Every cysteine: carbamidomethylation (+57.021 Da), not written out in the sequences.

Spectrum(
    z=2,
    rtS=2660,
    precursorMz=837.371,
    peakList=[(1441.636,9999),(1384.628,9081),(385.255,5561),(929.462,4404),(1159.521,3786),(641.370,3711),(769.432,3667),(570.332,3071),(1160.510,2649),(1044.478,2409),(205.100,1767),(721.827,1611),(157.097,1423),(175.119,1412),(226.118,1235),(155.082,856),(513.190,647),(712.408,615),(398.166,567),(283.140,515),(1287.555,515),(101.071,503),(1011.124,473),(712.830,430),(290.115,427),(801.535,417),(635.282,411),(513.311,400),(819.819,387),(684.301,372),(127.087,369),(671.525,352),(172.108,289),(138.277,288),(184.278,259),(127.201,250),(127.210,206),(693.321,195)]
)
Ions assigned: 101.071 = imm(Q) | 127.087 = GP-CO internal | 155.082 = GP internal | 175.119 = y1 | 205.100 = a2 | 226.118 = PQ internal | 283.140 = GPQ internal | 290.115 = b3 | 385.255 = y3 | 398.166 = GPQD internal | 513.311 = y4 | 570.332 = y5 | 635.282 = y12-H2O++ | 641.370 = y6 | 684.301 = y13-NH3++ | 712.408 = y7 | 769.432 = y8 | 929.462 = y9 | 1044.478 = y10 | 1159.521 = y11 | 1287.555 = y12 | 1384.628 = y13 | 1441.636 = y14
Proposed sequence: TMGPQDDCGAAGQPLR (99%)
PTMs: only the fixed ones | Formula: C66H108N22O25S2 | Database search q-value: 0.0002 | Order not fixed by the main ion series: T1-M2, P14-L15

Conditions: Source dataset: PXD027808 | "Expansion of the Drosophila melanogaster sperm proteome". The sample material stems from Drosophila melanogaster. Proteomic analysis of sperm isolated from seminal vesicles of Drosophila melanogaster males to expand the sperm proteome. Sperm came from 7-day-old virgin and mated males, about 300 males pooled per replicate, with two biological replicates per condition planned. The sample: strain: w1118; material: sperm from seminal vesicles; time: 7 days old; medium: cornmeal medium. For digestion, trypsin was used. Instrument of acquisition: Q Exactive.